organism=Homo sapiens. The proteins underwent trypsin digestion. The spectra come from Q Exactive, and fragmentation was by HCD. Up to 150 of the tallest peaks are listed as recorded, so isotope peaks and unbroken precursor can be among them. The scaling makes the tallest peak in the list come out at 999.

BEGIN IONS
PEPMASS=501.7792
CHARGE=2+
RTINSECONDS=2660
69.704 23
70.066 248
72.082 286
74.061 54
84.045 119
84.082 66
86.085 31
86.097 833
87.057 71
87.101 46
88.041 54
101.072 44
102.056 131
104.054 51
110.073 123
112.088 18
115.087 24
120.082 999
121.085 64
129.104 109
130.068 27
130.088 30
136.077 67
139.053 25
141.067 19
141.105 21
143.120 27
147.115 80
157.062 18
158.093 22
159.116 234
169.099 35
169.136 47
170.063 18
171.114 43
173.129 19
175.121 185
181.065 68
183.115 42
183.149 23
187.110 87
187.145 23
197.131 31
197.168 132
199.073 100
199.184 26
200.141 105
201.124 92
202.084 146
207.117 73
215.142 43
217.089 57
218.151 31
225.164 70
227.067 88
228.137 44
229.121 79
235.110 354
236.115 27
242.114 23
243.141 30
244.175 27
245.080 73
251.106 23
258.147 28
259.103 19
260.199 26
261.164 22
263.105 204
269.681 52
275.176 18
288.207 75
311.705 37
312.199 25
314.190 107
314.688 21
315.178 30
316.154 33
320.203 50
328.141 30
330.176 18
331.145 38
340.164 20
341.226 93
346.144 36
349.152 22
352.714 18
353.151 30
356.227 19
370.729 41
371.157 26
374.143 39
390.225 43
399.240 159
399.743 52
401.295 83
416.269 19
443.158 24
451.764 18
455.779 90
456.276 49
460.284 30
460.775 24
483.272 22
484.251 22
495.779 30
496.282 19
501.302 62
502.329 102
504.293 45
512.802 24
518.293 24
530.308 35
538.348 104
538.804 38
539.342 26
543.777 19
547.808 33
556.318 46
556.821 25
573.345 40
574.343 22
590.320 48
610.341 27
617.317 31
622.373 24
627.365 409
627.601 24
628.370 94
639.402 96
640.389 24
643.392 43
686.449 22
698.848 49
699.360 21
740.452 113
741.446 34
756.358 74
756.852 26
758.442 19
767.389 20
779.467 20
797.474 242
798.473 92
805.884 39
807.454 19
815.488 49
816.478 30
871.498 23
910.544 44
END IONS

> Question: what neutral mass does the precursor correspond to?
Take the m/z, subtract 1.00728, multiply what remains by 2, and you get 1001.544 Da.

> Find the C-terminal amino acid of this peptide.
R = arginine.

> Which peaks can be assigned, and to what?
y1+ +R 175.121 | y2+ +L 288.207 | y3+ +Q 416.269 | y4+ +N 530.308 | y5+ +P 627.365 | y6+ +L 740.452 | y6++ 370.729 | b2+ +DF 263.105 | y1-NH3+ 158.093 | y3-NH3+ 399.240 | y5-NH3+ 610.341 | a1+ 88.041 | a2+ 235.110 | internal-FL 261.164 | internal-PNQ 340.164 | imm(P) 70.066 | imm(Q-NH3) 84.045 | imm(L/I) 86.097 | imm(N) 87.057 | imm(Q) 101.072 | imm(R-NH3) 112.088 | imm(F) 120.082 | imm(L/I) iso1 87.101 | imm(F) iso1 121.085 | a2+ iso1 236.115 | y5+ iso1 628.370

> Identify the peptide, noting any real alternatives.
DFLPNQLR [95%]

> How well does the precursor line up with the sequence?
Theoretical m/z 501.7720; mass error +14.4 ppm.

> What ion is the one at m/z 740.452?
The m/z 740.452 peak is y6+, meaning the last 6 residues (LPNQLR), charge 1+.

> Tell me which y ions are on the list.
y1, y2, y3, y4, y5 and y6.

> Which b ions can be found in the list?
b2.